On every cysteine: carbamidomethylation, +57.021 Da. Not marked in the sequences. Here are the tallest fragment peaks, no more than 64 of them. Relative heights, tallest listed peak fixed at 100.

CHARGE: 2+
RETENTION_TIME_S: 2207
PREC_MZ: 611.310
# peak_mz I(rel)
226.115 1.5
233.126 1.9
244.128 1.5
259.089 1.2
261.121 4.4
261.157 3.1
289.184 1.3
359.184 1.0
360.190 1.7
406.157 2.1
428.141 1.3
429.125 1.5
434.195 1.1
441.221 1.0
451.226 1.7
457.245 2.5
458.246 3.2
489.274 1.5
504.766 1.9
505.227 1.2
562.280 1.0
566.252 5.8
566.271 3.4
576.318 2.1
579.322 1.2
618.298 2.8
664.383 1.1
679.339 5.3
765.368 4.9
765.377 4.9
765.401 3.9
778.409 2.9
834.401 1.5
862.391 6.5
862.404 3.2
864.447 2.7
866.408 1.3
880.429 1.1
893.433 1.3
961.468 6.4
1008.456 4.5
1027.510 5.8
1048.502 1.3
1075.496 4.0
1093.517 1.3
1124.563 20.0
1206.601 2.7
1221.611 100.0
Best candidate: PPYVFEEVNK
P(correct): 99%
Calculated monoisotopic mass: 1220.6077 Da | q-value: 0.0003 | Taxon: Caulobacter vibrioides | Observed mass: 1220.605 Da | Cleavage: one end was not made by the enzyme | Order not shown by the fragments: F5-E6, N9-K10
Identified fragments: 1221.611 [precursor], 1124.563 [y9], 961.468 [b8], 1027.510 [y8], 765.377 [y6], 862.404 [b7], 261.157 [y2], 864.447 [y7], 457.245 [b4], 360.190 [int. PYV], 489.274 [y4], 244.128 [y2-17], 834.401 [a7], 505.227 [int. VFEE]

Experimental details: The sample derives from Caulobacter vibrioides NA1000. The sample: strain: NA1000; material: whole cells. The enzyme used for digestion was trypsin. Instrument: timsTOF Pro.